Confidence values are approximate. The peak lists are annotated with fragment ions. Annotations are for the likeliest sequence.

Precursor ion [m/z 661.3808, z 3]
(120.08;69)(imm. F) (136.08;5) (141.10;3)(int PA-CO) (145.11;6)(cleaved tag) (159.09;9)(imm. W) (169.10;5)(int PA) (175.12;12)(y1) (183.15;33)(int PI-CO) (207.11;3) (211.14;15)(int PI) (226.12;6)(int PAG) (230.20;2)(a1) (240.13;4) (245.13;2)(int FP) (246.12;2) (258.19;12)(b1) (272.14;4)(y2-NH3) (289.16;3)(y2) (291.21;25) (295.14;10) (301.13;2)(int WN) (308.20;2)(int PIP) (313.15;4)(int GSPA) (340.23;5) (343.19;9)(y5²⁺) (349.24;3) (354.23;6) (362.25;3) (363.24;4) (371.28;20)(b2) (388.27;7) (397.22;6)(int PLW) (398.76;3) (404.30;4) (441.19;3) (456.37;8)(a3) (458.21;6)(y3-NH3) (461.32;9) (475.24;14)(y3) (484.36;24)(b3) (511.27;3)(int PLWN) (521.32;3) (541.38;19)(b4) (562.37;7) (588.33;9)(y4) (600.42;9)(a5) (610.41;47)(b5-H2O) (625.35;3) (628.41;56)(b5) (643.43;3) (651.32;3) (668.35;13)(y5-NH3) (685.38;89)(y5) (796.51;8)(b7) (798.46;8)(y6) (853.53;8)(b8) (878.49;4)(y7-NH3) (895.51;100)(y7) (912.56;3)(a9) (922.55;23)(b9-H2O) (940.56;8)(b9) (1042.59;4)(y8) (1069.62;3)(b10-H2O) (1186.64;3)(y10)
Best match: (itraq4)-LLLGSPAGSFPIPLWNR
Confidence: almost certain
Could also be: n/a
Chemical formula: C92[13C]3H148N23[15N]O22
Monoisotopic mass: 1981.1271 Da
Error: -3.3 ppm
Share of listed intensity explained: 86%
Neutral mass: 1981.121 Da
Order taken from the database: P6-A7

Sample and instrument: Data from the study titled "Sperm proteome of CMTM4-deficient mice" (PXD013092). The sample originates from Mus musculus. Experimental condition: material: sperm; itraq mix: Cmtm4 knockout and wild type. The digestion used trypsin. The mass spectrometer used for acquisition was Q Exactive.